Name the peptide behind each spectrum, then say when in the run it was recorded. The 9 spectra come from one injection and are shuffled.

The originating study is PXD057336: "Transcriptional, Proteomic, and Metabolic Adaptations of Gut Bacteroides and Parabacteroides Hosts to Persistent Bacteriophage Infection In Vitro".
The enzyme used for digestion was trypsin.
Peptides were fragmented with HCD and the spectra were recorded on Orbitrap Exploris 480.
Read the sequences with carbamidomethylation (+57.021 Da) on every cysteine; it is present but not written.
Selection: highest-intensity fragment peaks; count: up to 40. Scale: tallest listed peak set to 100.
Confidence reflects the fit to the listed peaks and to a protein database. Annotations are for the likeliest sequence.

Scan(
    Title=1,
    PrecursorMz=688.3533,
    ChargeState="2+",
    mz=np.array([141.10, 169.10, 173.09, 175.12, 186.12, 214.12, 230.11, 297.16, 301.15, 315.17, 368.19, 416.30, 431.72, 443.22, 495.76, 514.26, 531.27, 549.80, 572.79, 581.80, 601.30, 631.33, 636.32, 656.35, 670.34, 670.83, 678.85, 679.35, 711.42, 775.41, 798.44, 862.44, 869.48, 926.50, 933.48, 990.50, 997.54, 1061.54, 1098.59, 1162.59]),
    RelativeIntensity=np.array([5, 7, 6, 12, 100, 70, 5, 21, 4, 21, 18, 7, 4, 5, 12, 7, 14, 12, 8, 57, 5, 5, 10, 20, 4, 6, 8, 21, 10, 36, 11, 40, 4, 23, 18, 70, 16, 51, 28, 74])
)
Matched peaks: 173.09: internal TA, 175.12: y1, 186.12: a2, 214.12: b2, 230.11: internal TAG, 297.16: b3-H2O, 301.15: internal TAGA, 315.17: b3, 368.19: b4-H2O, 416.30: y3, 431.72: y7++, 443.22: b5, 495.76: y9++, 514.26: b6, 531.27: y10++, 549.80: y11-CH4SO++, 572.79: y11-H2O++, 581.80: y11++, 601.30: b7, 631.33: y12++, 656.35: precursor-CH4SO++, 679.35: precursor-H2O++, 711.42: y6-CH4SO, 775.41: y6, 798.44: y7-CH4SO, 862.44: y7, 869.48: y8-CH4SO, 926.50: y9-CH4SO, 933.48: y8, 990.50: y9, 997.54: y10-CH4SO, 1061.54: y10, 1098.59: y11-CH4SO, 1162.59: y11
Best match: NVTAGASPM[Oxidation]DIKR
Assignment confidence: secure
Next best: none in contention
RT: 40.7 min

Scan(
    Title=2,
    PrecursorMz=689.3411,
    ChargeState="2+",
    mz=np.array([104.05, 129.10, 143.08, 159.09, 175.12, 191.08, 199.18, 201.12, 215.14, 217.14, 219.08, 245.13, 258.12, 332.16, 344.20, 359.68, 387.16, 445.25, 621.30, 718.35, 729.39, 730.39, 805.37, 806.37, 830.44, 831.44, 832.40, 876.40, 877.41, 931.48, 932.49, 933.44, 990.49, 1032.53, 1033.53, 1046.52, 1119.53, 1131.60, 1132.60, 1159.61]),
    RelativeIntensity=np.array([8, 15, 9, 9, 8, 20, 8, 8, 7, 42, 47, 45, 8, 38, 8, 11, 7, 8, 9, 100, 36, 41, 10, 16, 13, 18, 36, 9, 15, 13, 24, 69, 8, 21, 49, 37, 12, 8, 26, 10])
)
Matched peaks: 104.05: imm(M), 175.12: y1, 191.08: a2, 215.14: internal IT, 219.08: b2, 332.16: b3, 359.68: y6++, 445.25: b4, 621.30: y5, 718.35: y6, 832.40: y7, 933.44: y8, 1046.52: y9, 1159.61: y10
Best match: SMIITNPPYGER
Assignment confidence: secure
Next best: none in contention
Further peaks fit a co-eluting peptide: MLVTTTPTIEGGR (2+, m/z 688.37): 245.13: b2, 344.20: b3, 729.39: y7, 830.44: y8, 931.48: y9, 1032.53: y10, 1131.60: y11
RT: 61.6 min

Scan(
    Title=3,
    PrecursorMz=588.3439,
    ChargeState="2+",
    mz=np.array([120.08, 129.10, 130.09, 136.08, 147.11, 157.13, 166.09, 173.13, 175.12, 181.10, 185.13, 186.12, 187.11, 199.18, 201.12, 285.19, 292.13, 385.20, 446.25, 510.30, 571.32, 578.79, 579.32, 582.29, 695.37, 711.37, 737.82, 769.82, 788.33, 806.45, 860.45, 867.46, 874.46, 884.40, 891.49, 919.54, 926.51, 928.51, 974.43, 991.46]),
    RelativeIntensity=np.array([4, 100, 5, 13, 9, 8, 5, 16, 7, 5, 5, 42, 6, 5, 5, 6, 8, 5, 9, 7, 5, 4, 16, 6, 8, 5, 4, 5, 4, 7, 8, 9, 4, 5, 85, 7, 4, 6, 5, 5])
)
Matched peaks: 120.08: imm(F), 129.10: a2, 130.09: y1-NH3, 147.11: y1, 186.12: internal GK, 285.19: b3, 446.25: y8++, 510.30: y9++, 571.32: internal PVINF, 582.29: y5, 695.37: y6, 891.49: y8
Best match: VGKPVINFSSK
Assignment confidence: secure
Next best: none in contention
RT: 46.5 min

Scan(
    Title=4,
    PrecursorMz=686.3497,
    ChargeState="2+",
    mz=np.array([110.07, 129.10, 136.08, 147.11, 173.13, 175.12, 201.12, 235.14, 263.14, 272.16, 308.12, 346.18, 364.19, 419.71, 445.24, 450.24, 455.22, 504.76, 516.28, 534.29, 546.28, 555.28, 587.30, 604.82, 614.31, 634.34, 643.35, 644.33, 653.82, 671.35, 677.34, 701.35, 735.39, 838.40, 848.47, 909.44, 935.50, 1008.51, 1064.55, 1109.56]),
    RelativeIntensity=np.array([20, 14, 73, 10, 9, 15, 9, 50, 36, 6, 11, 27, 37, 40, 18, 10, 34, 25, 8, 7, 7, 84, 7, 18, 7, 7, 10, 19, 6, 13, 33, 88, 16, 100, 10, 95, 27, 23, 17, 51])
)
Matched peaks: 110.07: imm(H), 136.08: imm(Y), 173.13: internal VT-CO, 175.12: y1, 201.12: internal VT, 235.14: a2, 263.14: b2, 272.16: internal TVA, 346.18: b3-H2O, 364.19: b3, 419.71: y8++, 445.24: b4-H2O, 450.24: y4, 455.22: y9++, 504.76: y10++, 516.28: b5-H2O, 534.29: b5, 546.28: y11-H2O++, 555.28: y11++, 587.30: y5, 604.82: y12++, 643.35: a6, 644.33: y6, 671.35: b6, 677.34: precursor-H2O++, 701.35: y7, 838.40: y8, 909.44: y9, 1008.51: y10, 1109.56: y11
Best match: YVTVAHGGHGAFR
Assignment confidence: secure
Next best: none in contention
Further peaks fit a co-eluting peptide: SGYESLTTEEKK (2+, m/z 686.33): 147.11: y1, 308.12: b3, 634.34: y5, 735.39: y6, 848.47: y7, 935.50: y8, 1064.55: y9
RT: 38.0 min

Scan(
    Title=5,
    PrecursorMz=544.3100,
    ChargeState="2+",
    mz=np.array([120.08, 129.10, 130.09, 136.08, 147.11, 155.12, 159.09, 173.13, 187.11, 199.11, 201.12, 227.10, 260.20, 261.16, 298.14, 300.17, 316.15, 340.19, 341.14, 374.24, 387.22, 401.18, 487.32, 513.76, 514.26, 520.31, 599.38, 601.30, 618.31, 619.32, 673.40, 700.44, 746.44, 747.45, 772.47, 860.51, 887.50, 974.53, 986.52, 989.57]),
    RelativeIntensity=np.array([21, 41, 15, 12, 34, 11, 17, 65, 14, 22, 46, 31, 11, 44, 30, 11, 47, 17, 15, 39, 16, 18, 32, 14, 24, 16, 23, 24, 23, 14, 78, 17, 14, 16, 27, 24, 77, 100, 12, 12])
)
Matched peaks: 129.10: y1-H2O, 130.09: y1-NH3, 147.11: y1, 159.09: imm(W), 173.13: a2, 201.12: b2, 261.16: y2, 298.14: b3-H2O, 300.17: internal WL, 316.15: b3, 374.24: y3, 401.18: internal DVW, 487.32: y4, 514.26: internal DVWL, 601.30: b5, 673.40: y5, 772.47: y6, 887.50: y7, 974.53: y8
Best match: LSDVWLLNK
Assignment confidence: secure
Next best: none in contention
RT: 77.6 min

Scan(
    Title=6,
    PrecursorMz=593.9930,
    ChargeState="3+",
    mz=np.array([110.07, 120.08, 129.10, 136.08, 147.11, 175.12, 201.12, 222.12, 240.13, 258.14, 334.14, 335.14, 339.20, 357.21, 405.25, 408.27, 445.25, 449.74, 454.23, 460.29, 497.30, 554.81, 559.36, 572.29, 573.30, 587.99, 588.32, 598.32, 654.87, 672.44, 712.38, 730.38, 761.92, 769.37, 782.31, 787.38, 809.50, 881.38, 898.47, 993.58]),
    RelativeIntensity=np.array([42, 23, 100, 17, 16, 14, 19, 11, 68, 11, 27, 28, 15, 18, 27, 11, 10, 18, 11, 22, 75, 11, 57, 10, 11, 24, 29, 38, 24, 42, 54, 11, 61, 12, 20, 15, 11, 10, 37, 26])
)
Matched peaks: 110.07: imm(H), 175.12: y1, 201.12: internal IS, 240.13: b2-H2O, 258.14: b2, 339.20: b3-H2O, 357.21: b3, 405.25: y7++, 454.23: b4-H2O, 460.29: y4, 497.30: y9++, 554.81: y10++, 559.36: y5, 587.99: precursor-H2O+++, 588.32: precursor-NH3+++, 598.32: y11++, 654.87: y12++, 672.44: y6, 712.38: y13++, 761.92: y14++, 769.37: b7-H2O, 787.38: b7, 809.50: y7, 993.58: y9
Best match: EKVDISDPSHIVAITR
Assignment confidence: secure
Next best: none in contention
Further peaks fit a co-eluting peptide: HLGPDM[Oxidation]DVPAGDIGVGGR (3+, m/z 593.62): 445.25: y5, 730.38: y8, 782.31: b7, 881.38: b8, 898.47: y10
RT: 61.9 min

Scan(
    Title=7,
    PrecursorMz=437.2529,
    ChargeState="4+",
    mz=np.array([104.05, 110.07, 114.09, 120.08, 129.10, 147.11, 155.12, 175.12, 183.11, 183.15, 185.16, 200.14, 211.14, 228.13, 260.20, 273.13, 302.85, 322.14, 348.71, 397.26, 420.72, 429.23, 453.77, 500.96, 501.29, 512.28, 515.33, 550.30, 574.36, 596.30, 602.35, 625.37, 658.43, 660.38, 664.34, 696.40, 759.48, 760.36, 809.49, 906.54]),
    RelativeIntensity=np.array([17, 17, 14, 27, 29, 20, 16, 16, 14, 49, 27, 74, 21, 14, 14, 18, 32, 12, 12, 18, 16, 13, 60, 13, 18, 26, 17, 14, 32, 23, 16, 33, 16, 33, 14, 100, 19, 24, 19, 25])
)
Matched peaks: 110.07: imm(H), 129.10: y1-H2O, 147.11: y1, 183.15: internal LP-CO, 200.14: a2, 211.14: internal LP, 228.13: b2, 260.20: y2, 302.85: y8+++, 348.71: y6++, 397.26: y3, 453.77: y8++, 512.28: y4, 625.37: y5, 696.40: y6, 809.49: y7, 906.54: y8
Best match: NIQQDKLPIALDHLK
Assignment confidence: secure
Next best: none in contention
RT: 62.4 min

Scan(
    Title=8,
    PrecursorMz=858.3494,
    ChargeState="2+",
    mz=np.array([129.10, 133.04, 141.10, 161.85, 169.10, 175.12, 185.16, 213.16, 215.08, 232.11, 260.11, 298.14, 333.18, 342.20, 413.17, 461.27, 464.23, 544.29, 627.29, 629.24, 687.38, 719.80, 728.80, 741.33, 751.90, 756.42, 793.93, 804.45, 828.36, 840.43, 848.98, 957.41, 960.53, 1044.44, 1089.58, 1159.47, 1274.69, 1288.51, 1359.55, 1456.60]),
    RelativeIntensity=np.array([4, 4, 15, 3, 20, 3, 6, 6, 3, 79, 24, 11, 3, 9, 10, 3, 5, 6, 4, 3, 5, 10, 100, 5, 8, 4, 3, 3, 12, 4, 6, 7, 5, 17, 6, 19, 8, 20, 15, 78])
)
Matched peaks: 133.04: a1, 141.10: internal PA-CO, 169.10: internal PA, 175.12: y1, 232.11: a2, 260.11: b2, 298.14: internal PAE, 413.17: internal PAED, 464.23: y4, 627.29: y5, 629.24: internal PAEDSE, 719.80: y13-H2O++, 728.80: y13++, 741.33: y6, 828.36: y7, 957.41: y8, 1044.44: y9, 1159.47: y10, 1288.51: y11, 1359.55: y12, 1456.60: y13
Best match: CVPAEDSESNYGTMR
Assignment confidence: secure
Next best: none in contention
RT: 46.5 min

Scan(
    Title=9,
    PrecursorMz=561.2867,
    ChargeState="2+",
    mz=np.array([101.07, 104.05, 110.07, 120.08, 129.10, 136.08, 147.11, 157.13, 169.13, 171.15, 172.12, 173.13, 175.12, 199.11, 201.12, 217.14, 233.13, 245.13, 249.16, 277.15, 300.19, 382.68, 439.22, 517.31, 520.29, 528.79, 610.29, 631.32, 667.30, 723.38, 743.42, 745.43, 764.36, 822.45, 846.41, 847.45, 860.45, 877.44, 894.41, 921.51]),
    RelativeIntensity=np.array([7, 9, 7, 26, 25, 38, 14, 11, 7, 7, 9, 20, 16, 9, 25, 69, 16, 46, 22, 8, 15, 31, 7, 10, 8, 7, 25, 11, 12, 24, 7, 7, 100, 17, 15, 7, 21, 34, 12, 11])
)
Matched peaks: 104.05: imm(M), 136.08: imm(Y), 175.12: y1, 217.14: a2, 245.13: b2, 382.68: y6++, 439.22: y7++, 667.30: y5, 764.36: y6, 877.44: y7
Best match: MILPAEYER
Assignment confidence: secure
Next best: none in contention
Further peaks fit a co-eluting peptide: SIVVLGSGAYR (2+, m/z 561.32): 201.12: b2, 300.19: b3, 610.29: y6, 723.38: y7, 822.45: y8, 921.51: y9
RT: 61.9 min